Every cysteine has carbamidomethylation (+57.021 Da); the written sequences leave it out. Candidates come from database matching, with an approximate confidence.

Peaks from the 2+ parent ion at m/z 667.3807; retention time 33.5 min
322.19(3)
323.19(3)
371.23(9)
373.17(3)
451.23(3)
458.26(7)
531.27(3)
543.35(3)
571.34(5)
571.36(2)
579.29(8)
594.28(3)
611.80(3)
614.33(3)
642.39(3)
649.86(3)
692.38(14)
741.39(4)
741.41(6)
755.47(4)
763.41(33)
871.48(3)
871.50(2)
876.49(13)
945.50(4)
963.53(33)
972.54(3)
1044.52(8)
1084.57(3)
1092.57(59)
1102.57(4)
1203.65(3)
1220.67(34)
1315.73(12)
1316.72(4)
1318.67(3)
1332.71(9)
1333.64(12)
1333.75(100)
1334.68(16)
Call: IKESIALQEFR
Confidence in the match: firm, 99%
Alternatives: n/a
Mods: none | Calculated mass: 1332.7402 Da | Precursor error: +5.0 ppm | Share of listed intensity explained: 75% | Cleavages seen: 9 of 10 | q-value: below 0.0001 | Source protein: Alanine--tRNA ligase (alaS, A0A3M7TJX7) | Protein positions: 627-637 | Protein's organism: Chryseobacterium nematophagum | Precursor neutral mass: 1332.747 Da
Annotated peaks: 322.19 y2, 371.23 b3, 451.23 y3, 458.26 b4, 543.35 a5, 571.34 b5, 579.29 y4, 642.39 b6, 692.38 y5, 755.47 b7, 763.41 y6, 876.49 y7, 963.53 y8, 1092.57 y9, 1203.65 y10-NH3, 1220.67 y10, 1333.75 parent

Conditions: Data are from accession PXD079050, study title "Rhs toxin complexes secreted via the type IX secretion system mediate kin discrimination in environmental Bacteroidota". Organism: Chryseobacterium nematophagum. Recorded for this sample: material: culture supernatant (secreted proteins); time: overnight culture; extract: TCA precipitation. Digestion enzyme: trypsin. Note that the instrument was timsTOF HT.